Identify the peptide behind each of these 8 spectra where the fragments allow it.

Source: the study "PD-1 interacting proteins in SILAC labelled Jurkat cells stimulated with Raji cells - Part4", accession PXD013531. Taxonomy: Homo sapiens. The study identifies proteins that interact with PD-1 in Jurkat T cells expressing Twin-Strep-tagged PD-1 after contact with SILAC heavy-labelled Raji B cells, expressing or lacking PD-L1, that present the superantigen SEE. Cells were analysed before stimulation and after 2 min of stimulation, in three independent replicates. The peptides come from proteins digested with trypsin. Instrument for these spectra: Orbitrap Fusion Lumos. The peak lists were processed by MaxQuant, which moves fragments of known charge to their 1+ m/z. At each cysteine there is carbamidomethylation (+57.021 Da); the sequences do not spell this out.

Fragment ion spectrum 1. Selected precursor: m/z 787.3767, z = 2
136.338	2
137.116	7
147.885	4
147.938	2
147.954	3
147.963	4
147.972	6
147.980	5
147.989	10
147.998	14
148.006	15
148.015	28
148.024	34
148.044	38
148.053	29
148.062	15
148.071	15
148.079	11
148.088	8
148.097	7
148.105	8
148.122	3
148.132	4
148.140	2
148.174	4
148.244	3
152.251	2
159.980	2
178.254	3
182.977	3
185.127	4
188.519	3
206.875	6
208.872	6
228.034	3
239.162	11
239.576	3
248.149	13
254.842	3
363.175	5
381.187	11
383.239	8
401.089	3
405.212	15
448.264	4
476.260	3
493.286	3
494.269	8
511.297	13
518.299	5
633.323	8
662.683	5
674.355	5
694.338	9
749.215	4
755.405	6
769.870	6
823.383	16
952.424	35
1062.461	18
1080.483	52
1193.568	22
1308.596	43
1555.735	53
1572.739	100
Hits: {"EK[Label:13C(6)15N(2)]DIQEESTFSSR[Label:13C(6)15N(4)]": "99%"}
Modified residues: a heavy SILAC label on K2 and a heavy SILAC label on R13; Chemical formula: C52[13C]12H102N12[15N]6O27; Mass error: +0.1 ppm; Matched intensity: 28%; Protein match: Leucine-rich PPR motif-containing protein, mitochondrial (LRPPRC, P42704)
Annotation:
1080.483  y9
1308.596  y11
952.424  y8
1193.568  y10
823.383  y7
248.149  b2-H2O
381.187  b3
694.338  y6
494.269  b4
363.175  b3-H2O
185.127  y1
493.286  K[Label:13C(6)15N(2)]DIQ internal
476.260  b4-H2O

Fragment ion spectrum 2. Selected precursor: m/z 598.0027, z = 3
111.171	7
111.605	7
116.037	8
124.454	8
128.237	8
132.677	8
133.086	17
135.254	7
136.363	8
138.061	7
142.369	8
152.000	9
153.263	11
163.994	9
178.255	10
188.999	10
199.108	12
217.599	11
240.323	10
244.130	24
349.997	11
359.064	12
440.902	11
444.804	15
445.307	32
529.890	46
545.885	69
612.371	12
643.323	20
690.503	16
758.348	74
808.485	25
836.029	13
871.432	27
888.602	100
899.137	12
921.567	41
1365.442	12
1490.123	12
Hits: {"K[Label:13C(6)15N(2)]NLLVTMLIDQLCGR[Label:13C(6)15N(4)]": "85%"}
Modified residues: a heavy SILAC label on K1 and a heavy SILAC label on R15; Chemical formula: C64[13C]12H136N16[15N]6O22S2; Mass error: -0.2 ppm; Matched intensity: 25%; Protein match: Acetyl-CoA carboxylase 1 (ACACA, Q13085)
Annotation:
758.348  y6
921.567  b8
871.432  y7
808.485  b7
643.323  y5

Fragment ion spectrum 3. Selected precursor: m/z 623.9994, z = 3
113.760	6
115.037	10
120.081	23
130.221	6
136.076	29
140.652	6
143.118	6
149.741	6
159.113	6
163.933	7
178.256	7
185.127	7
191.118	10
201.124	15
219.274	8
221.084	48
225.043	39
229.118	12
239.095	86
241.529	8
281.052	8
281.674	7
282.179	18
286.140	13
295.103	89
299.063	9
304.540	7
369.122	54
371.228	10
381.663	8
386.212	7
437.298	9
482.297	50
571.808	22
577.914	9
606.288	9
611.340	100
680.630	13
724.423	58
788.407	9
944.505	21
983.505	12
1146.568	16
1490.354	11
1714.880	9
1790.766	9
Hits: {"LDGLVETPTGYIESLPR[Label:13C(6)15N(4)]": "99%"}
Modified residues: a heavy SILAC label on R17; Chemical formula: C77[13C]6H134N16[15N]4O28; Mass error: +0.2 ppm; Matched intensity: 40%; Protein match: Nucleosome assembly protein 1-like 1 (NAP1L1, P55209)
Annotation:
611.340  y5
724.423  y6
482.297  y4
136.076  imm Y
571.808  y10^2
944.505  y8
282.179  y2
1146.568  b11
201.124  a2
286.140  b3
983.505  b10
229.118  b2
185.127  y1

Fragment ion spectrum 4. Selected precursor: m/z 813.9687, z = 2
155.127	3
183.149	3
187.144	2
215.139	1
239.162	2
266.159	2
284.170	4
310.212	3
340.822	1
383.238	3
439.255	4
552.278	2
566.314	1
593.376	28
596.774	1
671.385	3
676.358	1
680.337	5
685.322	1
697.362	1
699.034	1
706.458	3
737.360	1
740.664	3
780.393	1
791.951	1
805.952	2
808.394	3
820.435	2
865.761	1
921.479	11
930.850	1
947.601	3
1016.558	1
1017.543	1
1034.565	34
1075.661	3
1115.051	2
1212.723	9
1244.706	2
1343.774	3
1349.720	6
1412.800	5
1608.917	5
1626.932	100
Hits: {"TLAEHQQLIPLVEK[Label:13C(6)15N(2)]": "99%"}
Modified residues: a heavy SILAC label on K14; Chemical formula: C67[13C]6H123N17[15N]2O22; Mass error: -0.2 ppm; Matched intensity: 87%; Protein match: Ubiquitin carboxyl-terminal hydrolase isozyme L5 (UCHL5, Q9Y5K5)
Annotation:
1626.932  parent
1034.565  b9
593.376  y5
921.479  b8
1212.723  y10
1412.800  y12
680.337  b6
439.255  PLVE internal
284.170  y2
671.385  y11^2
1075.661  y9
808.394  b7
947.601  y8
706.458  y6
383.238  y3
155.127  y1
310.212  PLV internal
1343.774  b12
266.159  y2-H2O
552.278  b5
1244.706  b11
187.144  a2
215.139  b2
1017.543  b9-NH3
1016.558  b9-H2O
566.314  b10^2

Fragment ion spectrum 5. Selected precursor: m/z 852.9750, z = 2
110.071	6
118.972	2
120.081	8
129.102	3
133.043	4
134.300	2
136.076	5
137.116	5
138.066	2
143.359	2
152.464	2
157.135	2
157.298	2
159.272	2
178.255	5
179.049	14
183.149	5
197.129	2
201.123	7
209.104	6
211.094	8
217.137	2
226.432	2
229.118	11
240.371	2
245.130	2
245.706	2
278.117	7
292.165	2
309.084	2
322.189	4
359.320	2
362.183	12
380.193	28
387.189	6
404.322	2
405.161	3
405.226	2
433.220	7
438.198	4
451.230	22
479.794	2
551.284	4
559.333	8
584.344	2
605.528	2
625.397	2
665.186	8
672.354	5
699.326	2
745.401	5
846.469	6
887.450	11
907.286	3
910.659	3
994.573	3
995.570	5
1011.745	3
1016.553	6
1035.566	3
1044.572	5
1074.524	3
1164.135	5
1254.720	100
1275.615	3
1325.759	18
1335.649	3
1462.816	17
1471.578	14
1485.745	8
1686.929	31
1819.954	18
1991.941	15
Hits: {"ELHAPLTVVADGLFSK[Label:13C(6)15N(2)]": "90%"}
Modified residues: a heavy SILAC label on K16; Chemical formula: C72[13C]6H125N17[15N]2O23; Mass error: +1.0 ppm; Matched intensity: 47%; Protein match: Squalene monooxygenase (SQLE, Q14534)
Annotation:
1254.720  y12
380.193  b3
451.230  b4
1325.759  y13
1462.816  y14
362.183  b3-H2O
120.081  imm F
559.333  y5
201.123  TV internal
433.220  b4-H2O
110.071  imm H
209.104  HA internal
137.116  y1-H2O
745.401  y7
322.189  LHA internal

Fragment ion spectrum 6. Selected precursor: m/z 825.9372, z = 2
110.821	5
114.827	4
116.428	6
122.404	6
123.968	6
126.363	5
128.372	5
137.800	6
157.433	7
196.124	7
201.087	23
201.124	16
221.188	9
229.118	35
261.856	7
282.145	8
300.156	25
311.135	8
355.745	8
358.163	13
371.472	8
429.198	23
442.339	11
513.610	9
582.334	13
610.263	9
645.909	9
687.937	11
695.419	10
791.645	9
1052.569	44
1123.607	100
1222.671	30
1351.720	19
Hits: {"AEVEVADELLENLAK[Label:13C(6)15N(2)]": "99%"}
Modified residues: a heavy SILAC label on K15; Chemical formula: C65[13C]6H119N15[15N]2O27; Mass error: -0.3 ppm; Matched intensity: 70%; Protein match: Golgi to ER traffic protein 4 homolog (GET4, Q7L5D6)
Annotation:
1123.607  y10
1052.569  y9
229.118  EV internal
1222.671  y11
300.156  b3
201.087  b2
429.198  b4
1351.720  y12
201.124  EV-CO internal
582.334  y5
358.163  EVE internal
695.419  y6
282.145  b3-H2O

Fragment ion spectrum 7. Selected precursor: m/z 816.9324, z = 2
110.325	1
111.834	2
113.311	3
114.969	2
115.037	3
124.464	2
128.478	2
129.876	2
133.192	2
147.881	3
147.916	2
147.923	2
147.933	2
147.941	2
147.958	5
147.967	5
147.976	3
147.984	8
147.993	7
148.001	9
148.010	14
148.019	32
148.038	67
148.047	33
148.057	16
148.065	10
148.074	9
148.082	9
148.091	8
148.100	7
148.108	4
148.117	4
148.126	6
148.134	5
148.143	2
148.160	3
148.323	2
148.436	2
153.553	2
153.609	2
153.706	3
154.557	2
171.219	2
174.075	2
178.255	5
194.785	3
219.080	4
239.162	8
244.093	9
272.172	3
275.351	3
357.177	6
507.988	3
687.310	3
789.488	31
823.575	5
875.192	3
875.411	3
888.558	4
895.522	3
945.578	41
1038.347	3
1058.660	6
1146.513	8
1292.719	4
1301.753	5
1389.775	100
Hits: not identified

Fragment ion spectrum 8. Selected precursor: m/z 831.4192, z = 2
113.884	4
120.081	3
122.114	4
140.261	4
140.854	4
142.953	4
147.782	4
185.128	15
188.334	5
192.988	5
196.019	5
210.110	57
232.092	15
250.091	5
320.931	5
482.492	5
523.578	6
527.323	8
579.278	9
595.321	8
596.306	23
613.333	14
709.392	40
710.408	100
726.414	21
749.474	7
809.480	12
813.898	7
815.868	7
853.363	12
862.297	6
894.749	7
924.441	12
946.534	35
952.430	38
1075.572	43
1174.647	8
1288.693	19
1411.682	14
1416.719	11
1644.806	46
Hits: {"NMQNVEHVPLSLDR[Label:13C(6)15N(4)]": "99%"}
Modified residues: a heavy SILAC label on R14; Chemical formula: C63[13C]6H114N18[15N]4O23S; Mass error: +0.5 ppm; Matched intensity: 45%; Protein match: Proteasome subunit beta type-1 (PSMB1, P20618)
Annotation:
710.408  y6
1075.572  y9
952.430  b8
946.534  y8
1288.693  y11
185.128  y1
809.480  y7
924.441  a8
853.363  b7
1174.647  y10